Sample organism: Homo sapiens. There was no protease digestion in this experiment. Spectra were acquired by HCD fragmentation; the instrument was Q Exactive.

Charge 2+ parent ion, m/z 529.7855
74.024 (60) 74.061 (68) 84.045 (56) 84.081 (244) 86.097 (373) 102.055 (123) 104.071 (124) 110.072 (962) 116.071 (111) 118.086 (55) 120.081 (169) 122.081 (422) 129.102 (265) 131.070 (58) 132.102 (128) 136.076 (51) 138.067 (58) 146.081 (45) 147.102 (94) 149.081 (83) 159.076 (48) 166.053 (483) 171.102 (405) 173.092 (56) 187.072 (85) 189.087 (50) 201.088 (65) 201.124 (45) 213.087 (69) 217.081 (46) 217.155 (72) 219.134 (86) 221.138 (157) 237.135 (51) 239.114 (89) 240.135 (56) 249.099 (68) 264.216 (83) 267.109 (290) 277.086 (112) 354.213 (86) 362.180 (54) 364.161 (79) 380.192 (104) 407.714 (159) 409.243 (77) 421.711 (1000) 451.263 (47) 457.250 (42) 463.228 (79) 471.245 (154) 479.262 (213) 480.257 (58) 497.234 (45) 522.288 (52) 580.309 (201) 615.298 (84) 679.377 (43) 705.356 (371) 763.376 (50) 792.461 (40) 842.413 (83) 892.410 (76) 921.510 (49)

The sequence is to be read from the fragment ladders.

The precursor appears at m/z 529.7855 with charge 2+; its neutral mass is 1057.556 Da.

y fragments, read from the C-terminus, starting with one water and one proton (19.018):
y1 118.086: +99.068 = V
y2 217.155: +99.069 = V
y3 354.213: +137.058 = H
y5 580.309: +226.096 = possibly E + P
y6 679.377: +99.068 = V
y7 792.461: +113.084 = L/I
y8 921.510: +129.049 = E
Beyond the last y ion, up to the whole peptide (MH+): 137.05 = H

b series from the N-terminal end, starting value H+ (1.007):
b2 267.109: +266.102 = possibly E + H
b3 380.192: +113.083 = L/I
b4 479.262: +99.070 = V
b6 705.356: +226.094 = possibly E + P
b7 842.413: +137.057 = H
Remainder from the last b ion to MH+ minus water: 198.14 = perhaps V + V

Combined: HELV{226.094}HVV. These steps give only the mass of each gap. Read L as L or I.

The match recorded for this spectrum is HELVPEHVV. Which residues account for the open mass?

226.094 Da is PE, whose residues add up to 226.095.
Peptide mass: 1057.556 Da (calculated).

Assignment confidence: near certain, 99%
Fragment annotation: y1 at 118.09 | y2 at 217.16 | y3 at 354.21 | y5 at 580.31 | y6 at 679.38 | y7 at 792.46 | y8 at 921.51 | b2 at 267.11 | b3 at 380.19 | b4 at 479.26 | b4++ at 240.14 | b6 at 705.36 | b7 at 842.41 | b7++ at 421.71 | b8++ at 471.25 | b2-H2O at 249.10 | b3-H2O at 362.18 | a2 at 239.11 | a4 at 451.26 | int(HV) at 237.14 | int(PEH) at 364.16 | int(VPEH) at 463.23 | immonium E-H2O at 84.05 | immonium L/I at 86.10 | immonium E at 102.06 | immonium H at 110.07